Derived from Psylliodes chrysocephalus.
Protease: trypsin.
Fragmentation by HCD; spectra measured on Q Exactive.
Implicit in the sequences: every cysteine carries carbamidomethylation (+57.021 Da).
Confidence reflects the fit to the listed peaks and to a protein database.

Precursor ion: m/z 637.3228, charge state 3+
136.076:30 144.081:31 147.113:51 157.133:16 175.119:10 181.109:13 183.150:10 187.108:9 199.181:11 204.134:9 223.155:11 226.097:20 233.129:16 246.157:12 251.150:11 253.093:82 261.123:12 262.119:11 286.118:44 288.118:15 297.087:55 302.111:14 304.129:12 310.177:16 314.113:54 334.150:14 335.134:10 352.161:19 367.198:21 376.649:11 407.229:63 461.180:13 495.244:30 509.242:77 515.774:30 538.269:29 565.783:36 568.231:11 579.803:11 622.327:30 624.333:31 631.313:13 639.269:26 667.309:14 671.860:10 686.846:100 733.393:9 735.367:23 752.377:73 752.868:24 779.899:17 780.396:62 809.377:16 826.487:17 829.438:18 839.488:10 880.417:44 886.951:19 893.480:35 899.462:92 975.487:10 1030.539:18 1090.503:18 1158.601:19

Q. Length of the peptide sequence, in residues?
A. A total of 17 residues.

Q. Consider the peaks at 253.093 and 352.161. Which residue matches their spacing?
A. The distance between the peaks is 99.068, which fits the residue mass of valine (V), 99.068.

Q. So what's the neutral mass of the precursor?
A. Result 1908.947 Da; calc: (m/z − 1.00728) × 3.

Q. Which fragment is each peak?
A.
- b13(2+), 686.85
- b2, 253.09
- b10(2+), 509.24
- y3, 407.23
- y6, 780.40
- y1, 147.11
- b9, 880.42
- b11(2+), 565.78
- y7, 893.48
- y8(2+), 515.77
- imm. Y, 136.08
- b12(2+), 622.33
- y4, 538.27
- b6, 639.27
- b3, 352.16
- y10, 1158.60
- y16(2+), 886.95
- y15(2+), 829.44
- y8, 1030.54
- y14(2+), 779.90
- y2, 310.18
- b8, 809.38
- int SEA, 288.12
- y5, 667.31
- b3-H2O, 334.15
- precursor-H2O(3+), 631.31
- y4-NH3(2+), 261.12
- int HI-CO, 223.16
- b5, 568.23
- int HI, 251.15
- y10(2+), 579.80
- y12(2+), 671.86
- int VS, 187.11

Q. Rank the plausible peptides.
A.
1. HDVSEALGAHILEMPYK | 99%

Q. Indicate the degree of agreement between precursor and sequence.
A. Since the calculated m/z is 637.3207, the error works out to +3.2 ppm.

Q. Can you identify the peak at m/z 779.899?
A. The peak at m/z 779.899 is assigned to y14(2+), which represents the last 14 residues (SEALGAHILEMPYK), charge 2+.

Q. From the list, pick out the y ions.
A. y1, y2, y3, y4, y5, y6, y7, y8, y10, y12, y14, y15 and y16.

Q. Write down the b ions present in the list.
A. b2, b3, b5, b6, b8, b9, b10, b11, b12 and b13.